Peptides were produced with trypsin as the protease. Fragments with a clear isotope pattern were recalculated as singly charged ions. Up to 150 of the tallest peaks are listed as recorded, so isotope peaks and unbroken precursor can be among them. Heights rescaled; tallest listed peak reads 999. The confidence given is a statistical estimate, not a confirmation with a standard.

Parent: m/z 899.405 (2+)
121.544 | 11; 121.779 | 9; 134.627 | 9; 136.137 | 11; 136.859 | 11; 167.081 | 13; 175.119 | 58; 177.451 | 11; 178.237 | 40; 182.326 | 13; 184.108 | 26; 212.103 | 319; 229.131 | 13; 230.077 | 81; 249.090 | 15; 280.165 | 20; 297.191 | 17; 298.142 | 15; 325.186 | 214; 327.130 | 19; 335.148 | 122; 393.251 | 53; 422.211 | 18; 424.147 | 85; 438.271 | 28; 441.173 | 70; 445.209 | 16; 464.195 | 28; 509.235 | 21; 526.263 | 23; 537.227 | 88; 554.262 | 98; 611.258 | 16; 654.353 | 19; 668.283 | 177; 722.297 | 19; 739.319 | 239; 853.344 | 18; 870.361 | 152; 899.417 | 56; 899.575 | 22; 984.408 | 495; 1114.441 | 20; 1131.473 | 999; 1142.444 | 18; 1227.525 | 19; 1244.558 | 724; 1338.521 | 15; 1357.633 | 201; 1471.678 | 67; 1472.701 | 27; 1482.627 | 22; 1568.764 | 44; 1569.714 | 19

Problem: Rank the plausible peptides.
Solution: DNPNLLFNMAGFEC[Carbamidomethyl]R
Confidence in the match: 99%

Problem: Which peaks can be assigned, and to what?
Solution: {"175.119": "y1", "335.148": "y2", "464.195": "y3", "611.258": "y4", "668.283": "y5", "739.319": "y6", "870.361": "y7", "984.408": "y8", "1131.473": "y9", "1244.558": "y10", "1357.633": "y11", "1471.678": "y12", "1568.764": "y13", "230.077": "b2", "327.130": "b3", "441.173": "b4", "554.262": "b5", "722.297": "y6-NH3", "853.344": "y7-NH3", "1114.441": "y9-NH3", "1227.525": "y10-NH3", "424.147": "b4-NH3", "537.227": "b5-NH3", "526.263": "a5", "184.108": "NP-CO internal", "212.103": "NP internal", "325.186": "PNL internal", "438.271": "PNLL internal"}

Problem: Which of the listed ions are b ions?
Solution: b2, b3, b4 and b5.

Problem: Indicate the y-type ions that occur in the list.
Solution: y1, y2, y3, y4, y5, y6, y7, y8, y9, y10, y11, y12 and y13.

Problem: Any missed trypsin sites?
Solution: None.